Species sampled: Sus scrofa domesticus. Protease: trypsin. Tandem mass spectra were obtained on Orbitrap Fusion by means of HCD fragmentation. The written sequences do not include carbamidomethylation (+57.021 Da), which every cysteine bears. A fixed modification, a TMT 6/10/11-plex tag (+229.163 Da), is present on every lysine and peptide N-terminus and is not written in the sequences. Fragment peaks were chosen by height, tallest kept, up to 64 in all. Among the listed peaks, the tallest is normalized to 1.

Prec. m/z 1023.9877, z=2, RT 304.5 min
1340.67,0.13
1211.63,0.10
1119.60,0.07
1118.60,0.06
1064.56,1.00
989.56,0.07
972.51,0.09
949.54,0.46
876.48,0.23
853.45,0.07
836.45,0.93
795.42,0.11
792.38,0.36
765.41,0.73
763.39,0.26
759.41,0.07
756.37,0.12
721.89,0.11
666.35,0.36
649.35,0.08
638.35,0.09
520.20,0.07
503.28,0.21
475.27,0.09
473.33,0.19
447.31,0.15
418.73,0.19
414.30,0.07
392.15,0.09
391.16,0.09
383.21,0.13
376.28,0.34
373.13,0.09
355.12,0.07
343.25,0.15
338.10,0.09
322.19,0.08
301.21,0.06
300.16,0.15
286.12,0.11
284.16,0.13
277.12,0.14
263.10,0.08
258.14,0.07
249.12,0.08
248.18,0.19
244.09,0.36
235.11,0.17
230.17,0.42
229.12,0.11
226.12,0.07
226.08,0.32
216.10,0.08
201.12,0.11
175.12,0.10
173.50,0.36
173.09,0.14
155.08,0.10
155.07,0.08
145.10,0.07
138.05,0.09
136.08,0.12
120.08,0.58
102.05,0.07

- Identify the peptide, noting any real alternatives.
  LCYVALDFENEMATAA
Match probability: 99%

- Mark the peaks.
  * 102.05 = imm E
* 120.08 = imm F
* 136.08 = imm Y
* 145.10 = internal AT-CO
* 155.08 = internal AT-H2O
* 173.09 = internal AT
* 201.12 = internal LD-CO
* 216.10 = internal EN-CO
* 226.08 = internal EN-H2O
* 229.12 = internal LD
* 230.17 = whole tag
* 235.11 = internal DF-CO
* 244.09 = internal EN
* 249.12 = internal FE-CO
* 263.10 = internal DF
* 277.12 = internal FE
* 300.16 = internal ALD
* 343.25 = b1
* 355.12 = internal ENE-H2O
* 373.13 = internal ENE
* 391.16 = internal FEN
* 392.15 = internal DFE
* 503.28 = b2
* 520.20 = internal FENE
* 638.35 = a3
* 666.35 = b3
* 765.41 = b4
* 836.45 = b5
* 949.54 = b6
* 1064.56 = b7
* 1211.63 = b8
* 1340.67 = b9

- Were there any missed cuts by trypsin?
  The peptide contains none.

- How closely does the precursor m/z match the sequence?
  Error in ppm: -1.6 (calculated m/z 1023.9893).